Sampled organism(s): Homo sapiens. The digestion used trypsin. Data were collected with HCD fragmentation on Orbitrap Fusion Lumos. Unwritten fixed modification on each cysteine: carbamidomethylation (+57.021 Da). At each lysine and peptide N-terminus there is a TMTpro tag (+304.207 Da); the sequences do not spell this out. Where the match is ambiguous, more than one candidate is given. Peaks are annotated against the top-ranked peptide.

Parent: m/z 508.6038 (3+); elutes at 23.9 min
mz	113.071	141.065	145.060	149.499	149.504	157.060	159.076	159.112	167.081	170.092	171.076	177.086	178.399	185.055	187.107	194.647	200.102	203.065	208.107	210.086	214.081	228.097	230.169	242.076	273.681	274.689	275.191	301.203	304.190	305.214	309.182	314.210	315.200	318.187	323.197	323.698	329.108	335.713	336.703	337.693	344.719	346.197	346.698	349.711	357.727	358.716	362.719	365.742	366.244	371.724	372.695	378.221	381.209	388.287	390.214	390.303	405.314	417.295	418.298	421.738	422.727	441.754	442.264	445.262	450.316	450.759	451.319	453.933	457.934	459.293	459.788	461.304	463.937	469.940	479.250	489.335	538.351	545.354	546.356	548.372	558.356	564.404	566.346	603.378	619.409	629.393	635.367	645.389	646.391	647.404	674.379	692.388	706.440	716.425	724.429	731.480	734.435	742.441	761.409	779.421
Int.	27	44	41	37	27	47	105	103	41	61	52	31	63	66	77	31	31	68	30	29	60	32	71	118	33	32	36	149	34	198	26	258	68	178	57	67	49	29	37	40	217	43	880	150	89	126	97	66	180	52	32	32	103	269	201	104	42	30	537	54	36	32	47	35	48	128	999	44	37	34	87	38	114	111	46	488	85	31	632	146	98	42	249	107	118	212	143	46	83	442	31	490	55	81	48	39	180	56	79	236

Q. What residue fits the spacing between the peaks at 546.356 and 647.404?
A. A gap of 101.048 fits threonine (T), residue mass 101.048.

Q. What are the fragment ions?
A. 451.319 (y1), 566.346 (y2), 418.298 (b1), 489.335 (b2), 546.356 (b3), 647.404 (b4), 734.435 (b5), 635.367 (y3-98), 318.187 (y3-98(2+)), 692.388 (y4-98), 346.698 (y4-98(2+)), 779.421 (y5-98), 390.214 (y5-98(2+)), 629.393 (b4-18), 716.425 (b5-18), 390.303 (a1), 619.409 (a4), 706.440 (a5), 141.065 (int(GT-18)), 145.060 (int(SG)), 159.076 (int(GT)), 305.214 (cleaved tag)

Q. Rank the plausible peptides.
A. LAGTSGS(+79.97)DK
Conf.: 99%
Lower-ranked matches: none